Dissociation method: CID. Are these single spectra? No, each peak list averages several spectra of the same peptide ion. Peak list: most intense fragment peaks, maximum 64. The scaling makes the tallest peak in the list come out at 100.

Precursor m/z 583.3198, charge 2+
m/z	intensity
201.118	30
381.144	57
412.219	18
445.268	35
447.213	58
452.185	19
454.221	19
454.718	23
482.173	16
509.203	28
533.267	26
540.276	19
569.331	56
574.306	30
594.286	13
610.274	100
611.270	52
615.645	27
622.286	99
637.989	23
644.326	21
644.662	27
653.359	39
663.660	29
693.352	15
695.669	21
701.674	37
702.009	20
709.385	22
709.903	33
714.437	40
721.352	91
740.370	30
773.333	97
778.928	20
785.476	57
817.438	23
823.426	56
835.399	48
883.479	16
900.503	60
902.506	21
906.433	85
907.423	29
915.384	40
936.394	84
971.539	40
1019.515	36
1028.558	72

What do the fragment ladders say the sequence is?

The precursor ion at m/z 583.3198 carries charge 2+, so its neutral mass is 1164.625 Da.

For the y series, read from the C-terminus and start from water plus a proton (19.018):
y? 445.268: +426.250 = a gap that this step does not resolve
y? 714.437: +269.169 = tentatively L/I + R, order unknown
y? 785.476: +71.039 = A
y? 900.503: +115.027 = tentatively D
y? 971.539: +71.036 = A
y? 1028.558: +57.019 = G
Last y ion to whole peptide (MH+): 137.07 = H

b ladder from the N-terminus, baseline proton = 1.007:
b? 381.144: +380.137 = a gap that this step does not resolve
b? 452.185: +71.041 = A
b? 509.203: +57.018 = G
b? 622.286: +113.083 = L/I
b? 721.352: +99.066 = V
b? 835.399: +114.047 = N
b? 906.433: +71.034 = A
b? 1019.515: +113.082 = L/I
From the last b ion to the whole peptide (MH+ - H2O): 128.11 = K

Together the steps give HGA[115.027]AGLVNALK, with each open stretch written as its mass. I and L are not distinguished.

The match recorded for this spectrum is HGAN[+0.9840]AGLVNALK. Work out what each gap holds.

The gap of 115.027 is N[+0.9840], calculated 115.027.
Peptide mass: 1164.625 Da (calculated).

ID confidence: very high, 99%
Annotation:
445.268  y4
714.437  y7 +GLV
785.476  y8 +A
900.503  y9 +N[+0.9840]
971.539  y10 +A
1028.558  y11 +G
381.144  b4
452.185  b5 +A
509.203  b6 +G
622.286  b7 +L
721.352  b8 +V
835.399  b9 +N
906.433  b10 +A
1019.515  b11 +L
883.479  y9-NH3
594.286  a7
693.352  a8
574.306  prec-H2O++
907.423  b10 M+1